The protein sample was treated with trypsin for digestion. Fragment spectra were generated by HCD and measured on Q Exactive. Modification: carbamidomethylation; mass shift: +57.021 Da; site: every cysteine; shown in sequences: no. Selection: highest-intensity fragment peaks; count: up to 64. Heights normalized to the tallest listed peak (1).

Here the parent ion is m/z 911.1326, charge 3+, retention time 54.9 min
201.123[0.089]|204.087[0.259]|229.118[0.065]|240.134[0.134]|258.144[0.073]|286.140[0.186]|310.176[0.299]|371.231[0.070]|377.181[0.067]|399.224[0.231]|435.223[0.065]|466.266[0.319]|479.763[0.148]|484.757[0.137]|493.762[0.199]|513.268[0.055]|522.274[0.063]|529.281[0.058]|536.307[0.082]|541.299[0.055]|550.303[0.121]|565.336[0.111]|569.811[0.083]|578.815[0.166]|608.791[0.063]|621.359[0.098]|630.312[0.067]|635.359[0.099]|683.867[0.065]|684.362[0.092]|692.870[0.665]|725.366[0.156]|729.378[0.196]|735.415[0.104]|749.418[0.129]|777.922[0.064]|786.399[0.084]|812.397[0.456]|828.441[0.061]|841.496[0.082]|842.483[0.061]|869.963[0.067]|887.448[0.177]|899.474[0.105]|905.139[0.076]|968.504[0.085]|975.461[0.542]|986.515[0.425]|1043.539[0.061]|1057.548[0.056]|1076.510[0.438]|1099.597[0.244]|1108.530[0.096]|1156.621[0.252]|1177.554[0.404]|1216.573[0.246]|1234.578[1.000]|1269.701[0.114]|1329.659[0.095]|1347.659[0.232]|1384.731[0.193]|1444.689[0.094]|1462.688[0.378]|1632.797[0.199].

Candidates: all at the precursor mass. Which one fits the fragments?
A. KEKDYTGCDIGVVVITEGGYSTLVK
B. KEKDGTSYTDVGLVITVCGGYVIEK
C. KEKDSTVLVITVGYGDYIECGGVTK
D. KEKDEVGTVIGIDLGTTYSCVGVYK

Choice D, KEKDEVGTVIGIDLGTTYSCVGVYK. Matches among the b and y ions: 1 for A, 1 for B, 1 for C and 30 for D.

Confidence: high
Peak annotations:
  1234.578 y11
  692.870 b13++
  975.461 y8
  812.397 y7
  1076.510 y9
  986.515 b9
  1177.554 y10
  1462.688 y13
  466.266 y4
  310.176 y2
  1156.621 b11
  1216.573 y11-H2O
  1099.597 b10
  1347.659 y12
  399.224 internal-IGID
  493.762 b9++
  1632.797 y15
  729.378 b6
  1384.731 b13
  286.140 internal-EVG
  887.448 b8
  578.815 b11++
  725.366 y6
  484.757 b9-H2O++
  240.134 b2-H2O
  749.418 b14++
  550.303 b10++
  1269.701 b12
  565.336 y5
  635.359 b12++
  1329.659 y12-H2O
  1444.689 y13-H2O
  684.362 b13-NH3++
  201.123 internal-TV
  968.504 b9-H2O
  786.399 b7
  569.811 b11-H2O++
  905.139 prec-H2O+++
  258.144 b2
  371.231 internal-GTVI
  630.312 b5
  869.963 b17-H2O++
  435.223 b8-H2O++
  229.118 internal-EV
  683.867 b13-H2O++
  777.922 b15++
  608.791 y11-H2O++
  828.441 b16++
  541.299 b10-H2O++